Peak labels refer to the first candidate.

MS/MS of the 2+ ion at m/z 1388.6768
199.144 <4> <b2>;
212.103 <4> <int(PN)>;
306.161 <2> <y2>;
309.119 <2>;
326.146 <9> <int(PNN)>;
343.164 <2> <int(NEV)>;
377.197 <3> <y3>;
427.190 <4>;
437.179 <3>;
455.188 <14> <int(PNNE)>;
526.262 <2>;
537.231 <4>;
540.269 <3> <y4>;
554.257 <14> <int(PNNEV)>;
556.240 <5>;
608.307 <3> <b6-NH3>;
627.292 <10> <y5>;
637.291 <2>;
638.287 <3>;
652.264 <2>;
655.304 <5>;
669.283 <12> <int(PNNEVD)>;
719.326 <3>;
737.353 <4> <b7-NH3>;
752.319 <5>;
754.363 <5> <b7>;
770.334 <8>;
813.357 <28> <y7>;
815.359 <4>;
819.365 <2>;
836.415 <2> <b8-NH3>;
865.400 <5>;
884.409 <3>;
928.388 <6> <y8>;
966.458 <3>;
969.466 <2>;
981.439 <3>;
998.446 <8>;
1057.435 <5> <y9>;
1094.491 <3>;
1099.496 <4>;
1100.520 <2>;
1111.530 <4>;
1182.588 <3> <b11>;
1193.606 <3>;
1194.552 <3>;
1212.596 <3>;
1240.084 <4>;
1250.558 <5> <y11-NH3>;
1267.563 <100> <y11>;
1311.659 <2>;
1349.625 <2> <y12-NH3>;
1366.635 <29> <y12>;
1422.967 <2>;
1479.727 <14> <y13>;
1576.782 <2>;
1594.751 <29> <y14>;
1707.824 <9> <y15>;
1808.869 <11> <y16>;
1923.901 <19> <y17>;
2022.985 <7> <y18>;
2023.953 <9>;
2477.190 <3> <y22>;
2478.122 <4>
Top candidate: VVTPNNEVDTIDIVPIEDGESYAMR (prob. 0.99)
Monoisotopic mass: 2775.3273 Da
Neutral mass: 2775.339 Da
Order not shown by the fragments: P4-E7, P15-I16, G19-E20, M24-R25

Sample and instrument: Proteins were proteolysed with trypsin. Fragmentation | HCD.